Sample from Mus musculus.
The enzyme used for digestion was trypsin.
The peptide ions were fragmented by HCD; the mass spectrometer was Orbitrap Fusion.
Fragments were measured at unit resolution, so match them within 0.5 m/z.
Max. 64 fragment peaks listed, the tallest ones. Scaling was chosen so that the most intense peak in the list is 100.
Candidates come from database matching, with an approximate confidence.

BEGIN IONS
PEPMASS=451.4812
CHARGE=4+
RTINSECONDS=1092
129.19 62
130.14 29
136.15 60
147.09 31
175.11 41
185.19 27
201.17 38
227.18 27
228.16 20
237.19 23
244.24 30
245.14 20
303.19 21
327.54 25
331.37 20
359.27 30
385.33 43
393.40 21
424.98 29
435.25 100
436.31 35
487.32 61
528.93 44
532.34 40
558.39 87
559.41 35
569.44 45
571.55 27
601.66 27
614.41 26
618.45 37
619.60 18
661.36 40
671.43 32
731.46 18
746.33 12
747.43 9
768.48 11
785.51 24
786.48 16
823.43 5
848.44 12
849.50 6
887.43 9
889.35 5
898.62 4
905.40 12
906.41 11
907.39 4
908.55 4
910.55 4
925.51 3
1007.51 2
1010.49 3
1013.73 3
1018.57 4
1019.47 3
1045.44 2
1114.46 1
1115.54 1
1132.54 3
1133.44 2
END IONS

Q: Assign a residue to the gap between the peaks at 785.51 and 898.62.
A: Here the gap is 113.11, a match for leucine or isoleucine (L/I) with its residue mass of 113.08.

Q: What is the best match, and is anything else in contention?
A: YRDPEEDLNLASRPK
ID confidence: high, 99%

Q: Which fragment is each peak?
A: 129.19 y(1)-18; 136.15 imm Y; 147.09 y(1); 227.18 y(2)-17; 244.24 y(2); 303.19 b(2)-17; 331.37 b(5)^2; 393.40 y(7)^2; 424.98 y(11)^3; 435.25 b(3); 436.31 b(3) 13C; 487.32 y(4); 532.34 b(4); 558.39 y(5); 559.41 y(5) 13C; 614.41 b(10)-18^2; 661.36 b(5); 671.43 y(6); 768.48 y(7)-17; 785.51 y(7); 786.48 y(7) 13C; 887.43 b(7)-18; 898.62 y(8); 905.40 b(7); 1013.73 y(9); 1018.57 b(8); 1019.47 b(8) 13C; 1115.54 b(9)-17; 1132.54 b(9); 1133.44 b(9) 13C